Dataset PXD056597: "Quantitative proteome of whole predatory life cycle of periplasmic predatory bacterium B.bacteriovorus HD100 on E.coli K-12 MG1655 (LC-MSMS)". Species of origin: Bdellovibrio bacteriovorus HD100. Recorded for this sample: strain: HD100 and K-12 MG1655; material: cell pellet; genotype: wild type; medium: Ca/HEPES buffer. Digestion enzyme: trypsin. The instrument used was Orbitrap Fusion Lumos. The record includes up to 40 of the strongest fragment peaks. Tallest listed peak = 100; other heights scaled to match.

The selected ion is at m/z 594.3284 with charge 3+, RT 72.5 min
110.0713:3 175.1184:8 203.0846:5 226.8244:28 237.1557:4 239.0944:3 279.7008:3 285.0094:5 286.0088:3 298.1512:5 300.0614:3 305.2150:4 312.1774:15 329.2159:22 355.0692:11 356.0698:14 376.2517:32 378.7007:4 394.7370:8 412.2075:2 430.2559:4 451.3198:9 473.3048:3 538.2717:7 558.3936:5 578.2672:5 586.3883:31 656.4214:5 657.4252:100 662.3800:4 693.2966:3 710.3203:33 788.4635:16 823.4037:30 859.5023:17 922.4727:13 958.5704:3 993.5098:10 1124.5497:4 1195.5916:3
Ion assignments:
110.0713 → immonium H
175.1184 → y1
203.0846 → int(AM)
298.1512 → y5^2+
305.2150 → tag ion
312.1774 → y2
376.2517 → b1
412.2075 → y7^2+
473.3048 → b2
538.2717 → y4
558.3936 → a3
578.2672 → y5-NH3
586.3883 → b3
657.4252 → b4
693.2966 → y6-NH3
710.3203 → y6
788.4635 → b5
823.4037 → y7
859.5023 → b6
922.4727 → y8
958.5704 → b7
993.5098 → y9
1124.5497 → y10
1195.5916 → y11
Top hit: (tmtpro)-APIAMAVLDGPEHR (99%)
Mods: a TMTpro tag on the N-terminus | Molecular formula: C72[13C]7H130N20[15N]2O22S | Calculated mass: 1779.9626 Da | Precursor error: +0.4 ppm | Matched intensity: 74% | Bond coverage: 12 of 13 | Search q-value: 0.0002 | Source protein: histidine kinase (Bd1828, Q6MM20) | Location: 218-231 | Neutral mass: 1779.963 Da | Stretches of unproven order: P11-E12